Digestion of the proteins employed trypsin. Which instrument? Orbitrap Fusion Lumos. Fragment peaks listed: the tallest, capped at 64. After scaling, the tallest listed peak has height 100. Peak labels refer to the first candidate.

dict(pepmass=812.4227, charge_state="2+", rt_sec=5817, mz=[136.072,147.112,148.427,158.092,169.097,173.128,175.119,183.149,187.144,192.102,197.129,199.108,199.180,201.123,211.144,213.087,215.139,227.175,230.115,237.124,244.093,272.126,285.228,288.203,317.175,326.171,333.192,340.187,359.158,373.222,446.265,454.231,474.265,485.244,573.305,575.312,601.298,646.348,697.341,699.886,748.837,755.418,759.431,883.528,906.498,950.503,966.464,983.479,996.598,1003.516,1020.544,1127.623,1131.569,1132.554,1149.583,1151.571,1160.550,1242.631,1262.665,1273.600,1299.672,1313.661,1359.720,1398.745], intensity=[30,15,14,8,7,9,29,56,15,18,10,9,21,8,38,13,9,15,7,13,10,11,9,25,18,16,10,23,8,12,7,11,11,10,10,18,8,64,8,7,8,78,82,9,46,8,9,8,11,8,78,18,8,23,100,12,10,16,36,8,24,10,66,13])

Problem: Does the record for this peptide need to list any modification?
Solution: The answer is no.

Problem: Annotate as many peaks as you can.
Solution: 175.12 y(1) | 288.20 y(2) | 474.27 y(4) | 575.31 y(5) | 646.35 y(6) | 759.43 y(7) | 906.50 y(8) | 1020.54 y(9) | 1149.58 y(10) | 1262.67 y(11) | 1359.72 y(12) | 158.09 y(1)-NH3 | 1003.52 y(9)-NH3 | 1131.57 y(10)-H2O | 1132.55 b(10)-H2O | 237.12 a(2) | 183.15 PL-CO internal | 199.11 TP internal | 211.14 PL internal | 244.09 EN internal | 340.19 PLE internal | 454.23 PLEN internal | 601.30 PLENF internal

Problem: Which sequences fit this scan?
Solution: {"YTPLENFIATGEIR": "very strong"}

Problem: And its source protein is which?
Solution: Galactose mutarotase (g.25331, A0A1B6G1N0, Cuerna arida), residues 263 to 276 (other genes whose proteins hold it: 1).

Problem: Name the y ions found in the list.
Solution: y1, y2, y4, y5, y6, y7, y8, y9, y10, y11 and y12.